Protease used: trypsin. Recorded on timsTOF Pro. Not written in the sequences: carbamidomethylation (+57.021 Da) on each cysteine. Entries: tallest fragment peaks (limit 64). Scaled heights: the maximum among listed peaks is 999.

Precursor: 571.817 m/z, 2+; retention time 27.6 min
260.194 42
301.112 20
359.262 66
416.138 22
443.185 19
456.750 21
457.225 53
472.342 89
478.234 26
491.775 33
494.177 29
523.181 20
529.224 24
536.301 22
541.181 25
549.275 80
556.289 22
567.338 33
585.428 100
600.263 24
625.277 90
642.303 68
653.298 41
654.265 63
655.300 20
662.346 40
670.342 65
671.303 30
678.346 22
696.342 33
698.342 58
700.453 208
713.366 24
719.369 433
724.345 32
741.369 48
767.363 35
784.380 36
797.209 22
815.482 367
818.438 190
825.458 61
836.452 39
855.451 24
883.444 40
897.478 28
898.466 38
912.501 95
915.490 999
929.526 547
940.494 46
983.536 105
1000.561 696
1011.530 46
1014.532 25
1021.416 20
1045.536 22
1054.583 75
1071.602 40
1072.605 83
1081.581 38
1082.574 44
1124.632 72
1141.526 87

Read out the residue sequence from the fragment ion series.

A precursor at m/z 571.817 with charge 2+ means a neutral mass of 1141.619 Da.

y ladder, read from the C-terminal end, beginning with water plus a proton (19.018):
y2 260.194: +241.176 = a gap, perhaps K + L/I
y3 359.262: +99.068 = V
y4 472.342: +113.080 = L/I
y5 585.428: +113.086 = L/I
y6 700.453: +115.025 = D
y7 815.482: +115.029 = D
y8 929.526: +114.044 = N
y9 1000.561: +71.035 = A
y10 1071.602: +71.041 = A
What is left from the last y ion to MH+: 71.02 = A

Stepping through the b ions from the N-terminus, beginning from a proton (1.007):
b 443.185: +442.178 = an open gap
b 671.303: +228.118 = a gap, perhaps D + L/I, or E + V
b 784.380: +113.077 = L/I
b 883.444: +99.064 = V
From the last b ion to the whole peptide (MH+, less water): 241.17 = a gap, perhaps K + L/I

So far the sequence reads AAANDDLLV[241.176], with masses in place of the unread parts. Mass does not tell L from I, so L stands for either.

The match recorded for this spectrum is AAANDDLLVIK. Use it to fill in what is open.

Gap 241.176 -> IK (241.179)
The whole peptide comes to 1141.634 Da, against 1141.619 measured.

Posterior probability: 99%
Assigned peaks: {"1000.561": "y9", "929.526": "y8", "815.482": "y7", "700.453": "y6", "983.536": "y9-NH3", "585.428": "y5", "912.501": "y8-NH3", "472.342": "y4", "1054.583": "y10-NH3", "359.262": "y3", "654.265": "b7-NH3", "457.225": "internal-DDLL", "260.194": "y2", "1071.602": "y10", "883.444": "b9", "784.380": "b8", "491.775": "y9-H2O++", "671.303": "b7", "541.181": "b6-NH3", "855.451": "a9", "416.138": "internal-ANDD", "536.301": "y10++", "456.750": "y8-NH3++", "301.112": "internal-AND", "443.185": "b5"}